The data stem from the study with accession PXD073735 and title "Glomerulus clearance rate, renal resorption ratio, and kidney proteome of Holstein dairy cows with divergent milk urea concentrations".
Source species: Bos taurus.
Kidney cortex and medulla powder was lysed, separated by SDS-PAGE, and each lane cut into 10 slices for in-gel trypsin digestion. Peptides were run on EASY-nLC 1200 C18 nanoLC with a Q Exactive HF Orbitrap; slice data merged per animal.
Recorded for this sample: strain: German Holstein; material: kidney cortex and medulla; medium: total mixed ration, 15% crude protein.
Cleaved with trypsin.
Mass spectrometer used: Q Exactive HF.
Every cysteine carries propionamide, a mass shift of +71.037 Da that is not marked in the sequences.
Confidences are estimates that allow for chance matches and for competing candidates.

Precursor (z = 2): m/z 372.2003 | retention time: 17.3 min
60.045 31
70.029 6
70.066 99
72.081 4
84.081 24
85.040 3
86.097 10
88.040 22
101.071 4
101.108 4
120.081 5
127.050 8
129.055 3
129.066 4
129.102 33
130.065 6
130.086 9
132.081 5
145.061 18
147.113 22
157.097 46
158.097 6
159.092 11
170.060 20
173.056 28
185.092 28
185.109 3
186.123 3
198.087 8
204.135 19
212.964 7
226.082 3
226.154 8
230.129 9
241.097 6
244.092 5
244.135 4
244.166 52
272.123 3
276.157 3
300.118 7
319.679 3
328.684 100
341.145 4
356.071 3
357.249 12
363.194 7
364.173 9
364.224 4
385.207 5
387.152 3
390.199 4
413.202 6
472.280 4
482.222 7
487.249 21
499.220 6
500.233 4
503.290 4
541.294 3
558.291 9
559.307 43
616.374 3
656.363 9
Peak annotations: 147.113 (y1+) | 244.166 (y2+) | 357.249 (y3+) | 472.280 (y4+) | 559.307 (y5+) | 656.363 (y6+) | 328.684 (y6++) | 185.092 (b2+) | 272.123 (b3+) | 387.152 (b4+) | 500.233 (b5+) | 129.102 (y1-H2O+) | 130.086 (y1-NH3+) | 226.154 (y2-H2O+) | 541.294 (y5-H2O+) | 319.679 (y6-H2O++) | 482.222 (b5-H2O+) | 60.045 (a1+) | 157.097 (a2+) | 363.194 (p-H2O++) | 300.118 (int. PSD) | 413.202 (int. PSDL) | 70.066 (Imm-P) | 84.081 (Imm-K-NH3) | 86.097 (Imm-L/I) | 88.040 (Imm-D) | 101.108 (Imm-K)
Putative peptide: SPSDLPK
Reliability: high, 99%
Formula: C32H54N8O12 | Calculated monoisotopic mass: 742.3861 Da | Error: -0.1 ppm | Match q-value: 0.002 | From protein: Cathepsin Z (CTSZ, P05689) | Species: Bos taurus | Residues the ladder does not order: none